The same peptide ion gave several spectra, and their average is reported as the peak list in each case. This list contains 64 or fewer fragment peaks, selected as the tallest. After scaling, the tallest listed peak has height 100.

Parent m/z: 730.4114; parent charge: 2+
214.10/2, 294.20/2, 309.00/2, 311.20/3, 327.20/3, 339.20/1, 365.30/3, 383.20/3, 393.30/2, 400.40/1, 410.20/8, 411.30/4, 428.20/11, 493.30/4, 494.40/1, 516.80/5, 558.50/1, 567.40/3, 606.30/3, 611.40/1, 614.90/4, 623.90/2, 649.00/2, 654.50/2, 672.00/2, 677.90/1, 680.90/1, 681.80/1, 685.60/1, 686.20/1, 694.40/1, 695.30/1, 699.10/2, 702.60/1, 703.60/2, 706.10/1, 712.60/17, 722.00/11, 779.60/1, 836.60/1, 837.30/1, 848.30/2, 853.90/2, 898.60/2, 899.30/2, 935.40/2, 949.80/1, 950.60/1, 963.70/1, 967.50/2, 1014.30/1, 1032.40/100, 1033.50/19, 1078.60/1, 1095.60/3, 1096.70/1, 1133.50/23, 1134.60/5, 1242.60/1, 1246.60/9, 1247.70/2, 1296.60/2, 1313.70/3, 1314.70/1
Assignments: y3+ +FAK = 365.30, y4+ +Q = 493.30, y5+ +L = 606.30, y8+ +SEL = 935.40, y9+ +P = 1032.40, y9++ = 516.80, y10+ +T = 1133.50, y10++ = 567.40, y11+ +L = 1246.60, b3+ +VNL = 327.20, b4+ +T = 428.20, b9+ = 967.50, b10+ +Q = 1095.60, b12+ +FA = 1313.70, y11-H2O++ = 614.90, b4-H2O+ = 410.20, y4+ 13C = 494.40, y9+ 13C = 1033.50, b10+ 13C = 1096.70, y10+ 13C = 1134.60, y11+ 13C = 1247.70, b12+ 13C = 1314.70
Assignment: VNLTPSELLQFAK, secure, 99%
Mods: none
Calculated monoisotopic mass: 1458.8082 Da
Explained intensity: 70%

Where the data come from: organism=Schizosaccharomyces pombe. Peptides were fragmented with CID. The fragment scans are low resolution (about ±0.5 m/z).